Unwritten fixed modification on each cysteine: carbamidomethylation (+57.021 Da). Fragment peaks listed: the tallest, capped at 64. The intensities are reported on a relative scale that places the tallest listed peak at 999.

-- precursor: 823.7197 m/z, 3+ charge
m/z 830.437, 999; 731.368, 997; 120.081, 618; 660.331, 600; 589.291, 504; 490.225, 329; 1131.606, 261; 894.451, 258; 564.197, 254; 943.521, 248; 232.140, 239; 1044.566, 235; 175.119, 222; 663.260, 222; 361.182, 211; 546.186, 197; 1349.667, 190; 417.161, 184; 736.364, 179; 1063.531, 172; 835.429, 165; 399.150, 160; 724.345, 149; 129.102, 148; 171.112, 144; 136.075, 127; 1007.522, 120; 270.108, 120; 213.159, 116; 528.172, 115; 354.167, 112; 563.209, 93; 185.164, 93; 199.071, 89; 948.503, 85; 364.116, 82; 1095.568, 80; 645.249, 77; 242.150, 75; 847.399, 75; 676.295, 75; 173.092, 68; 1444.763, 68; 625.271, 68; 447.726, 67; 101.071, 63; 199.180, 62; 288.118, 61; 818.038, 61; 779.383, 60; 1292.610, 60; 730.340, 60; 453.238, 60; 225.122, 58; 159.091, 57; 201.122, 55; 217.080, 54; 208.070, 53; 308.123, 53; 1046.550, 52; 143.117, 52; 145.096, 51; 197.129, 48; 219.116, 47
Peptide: [+27.9949]-TASEM[+15.9949]VLADDNFSTIVAAVEEGR
Probability correct: 45%
Runners-up: TAS[+27.9949]EM[+15.9949]VLADDNFSTIVAAVEEGR [40%]; another sequence or form [15%]
The doubt is over which residue is modified.
Fragment annotation (best match): 175.119 -> y1 +R, 232.140 -> y2 +G, 361.182 -> y3 +E, 490.225 -> y4 +E, 589.291 -> y5 +V, 660.331 -> y6 +A, 731.368 -> y7 +A, 830.437 -> y8 +V, 943.521 -> y9 +I, 1044.566 -> y10 +T, 1131.606 -> y11 +S, 288.118 -> b3 +[+27.9949]-TAS, 417.161 -> b4 +E, 564.197 -> b5 +M[+15.9949], 663.260 -> b6 +V, 270.108 -> b3-18, 399.150 -> b4-18, 546.186 -> b5-18, 645.249 -> b6-18, 173.092 -> a2, 818.038 -> p-17^3+, 143.117 -> internal VA-28, 171.112 -> internal VA, 185.164 -> internal VL-28, 199.071 -> internal SE-18, 213.159 -> internal VL, 217.080 -> internal SE, 242.150 -> internal VAA, 364.116 -> internal SEM[+15.9949], 120.081 -> imm F

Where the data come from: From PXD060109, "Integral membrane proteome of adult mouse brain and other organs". Sample: Mus musculus. Sample conditions: genotype: wild type; material: skeletal muscle; extract: integral membrane fraction (carbonate-extracted); time: adult. Proteins were cut into peptides with trypsin.